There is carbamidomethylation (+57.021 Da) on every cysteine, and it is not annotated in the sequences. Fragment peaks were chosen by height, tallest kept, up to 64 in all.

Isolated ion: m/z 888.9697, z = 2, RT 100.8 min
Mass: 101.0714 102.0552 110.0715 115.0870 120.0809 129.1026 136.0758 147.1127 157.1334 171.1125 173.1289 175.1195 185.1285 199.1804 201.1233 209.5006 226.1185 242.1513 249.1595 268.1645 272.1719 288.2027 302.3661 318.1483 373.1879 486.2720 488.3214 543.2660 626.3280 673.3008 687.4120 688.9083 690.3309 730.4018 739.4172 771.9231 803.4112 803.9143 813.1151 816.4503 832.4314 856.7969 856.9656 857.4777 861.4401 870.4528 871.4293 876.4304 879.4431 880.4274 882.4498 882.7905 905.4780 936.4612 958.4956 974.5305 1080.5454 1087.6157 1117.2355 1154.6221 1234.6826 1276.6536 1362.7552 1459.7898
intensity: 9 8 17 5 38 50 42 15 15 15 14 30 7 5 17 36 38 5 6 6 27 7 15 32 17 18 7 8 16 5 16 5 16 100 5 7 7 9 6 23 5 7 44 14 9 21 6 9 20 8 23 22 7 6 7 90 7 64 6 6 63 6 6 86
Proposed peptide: LGM[Oxidation]PQFLSAEAQSLLR [near certain, 99%]
Elemental formula: C78H129N21O24S
Calculated monoisotopic mass: 1775.9240 Da
Share of listed intensity explained: 61%
Backbone bonds with an ion: 12 of 15
Protein: Ribosomal protein S6 kinase alpha-6 (RPS6KA6, Q9UK32)
Taxon: Homo sapiens
Stretches of unproven order: S8-A9, A11-Q12, S13-L14
Labelled peaks:
* 730.4018 = y13++
* 974.5305 = y9
* 1459.7898 = y13
* 1087.6157 = y10
* 1234.6826 = y11
* 120.0809 = imm(F)
* 226.1185 = PQ internal
* 318.1483 = b3
* 175.1195 = y1
* 816.4503 = y7
* 486.2720 = PQFL internal
* 201.1233 = LS internal
* 373.1879 = PQF internal
* 687.4120 = y6
* 690.3309 = b6
* 626.3280 = b6-CH4SO
* 171.1125 = b2
* 173.1289 = LS-CO internal
* 803.9143 = y14++
* 101.0714 = imm(Q)
* 543.2660 = b5
* 102.0552 = imm(E)
* 288.2027 = y2
* 771.9231 = y14-CH4SO++
* 488.3214 = y4
* 803.4112 = b7
* 1362.7552 = y12
* 673.3008 = b6-NH3
* 739.4172 = b7-CH4SO
* 832.4314 = y15++

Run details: Organism(s): Homo sapiens. Proteins were proteolysed with trypsin. Fragmented using HCD.